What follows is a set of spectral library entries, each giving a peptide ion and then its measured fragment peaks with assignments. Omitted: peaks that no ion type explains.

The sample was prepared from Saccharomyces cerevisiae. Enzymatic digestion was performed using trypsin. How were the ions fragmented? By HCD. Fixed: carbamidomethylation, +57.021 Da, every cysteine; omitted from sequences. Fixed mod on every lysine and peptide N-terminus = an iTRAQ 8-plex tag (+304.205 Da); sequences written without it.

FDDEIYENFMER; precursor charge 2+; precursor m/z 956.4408
175.1187	999	y1
305.2141	248	tag ion
358.1610	155	internal DEI
391.1633	177	internal ENF
393.1604	147	internal NFM
407.1546	168	internal YEN
452.2827	238	b1
679.2869	388	y5-NH3
682.3384	234	b3
696.3123	772	y5
811.3803	653	b4
924.4643	596	b5
971.3892	179	y7-NH3
988.4151	157	y7
1101.4976	364	y8
1230.5441	861	y9
1328.5494	257	y10-NH3
1345.5706	808	y10
Confidence in the match: 99%